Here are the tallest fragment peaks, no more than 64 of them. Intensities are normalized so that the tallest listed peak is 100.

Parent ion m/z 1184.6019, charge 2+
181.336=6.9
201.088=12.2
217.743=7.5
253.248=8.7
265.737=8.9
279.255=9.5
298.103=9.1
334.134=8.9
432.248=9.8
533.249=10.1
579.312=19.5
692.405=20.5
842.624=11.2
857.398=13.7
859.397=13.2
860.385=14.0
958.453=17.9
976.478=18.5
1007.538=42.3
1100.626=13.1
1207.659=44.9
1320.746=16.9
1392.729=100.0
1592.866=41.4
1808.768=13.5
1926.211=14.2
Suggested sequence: LAEGEEFTVGQSISVELFADVK
Estimated confidence: high
Lower-ranked matches: n/a
Modifications: none; Mass error: +2.0 ppm; Explained intensity: 67%; Measured neutral mass: 2367.189 Da; Residues the ladder does not order: L1-F7, T8-V9, G10-Q11, S12-I13, S14-E16, A19-K22
What each peak is:
y13+: 1392.73
y11+: 1207.66
y9+: 1007.54
y15+: 1592.87
y6+: 692.41
y5+: 579.31
b9+: 976.48
b9-H2O+: 958.45
b8-H2O+: 859.40
int AE: 201.09
y4+: 432.25

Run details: Proteins were proteolysed with trypsin. Fragmented using HCD.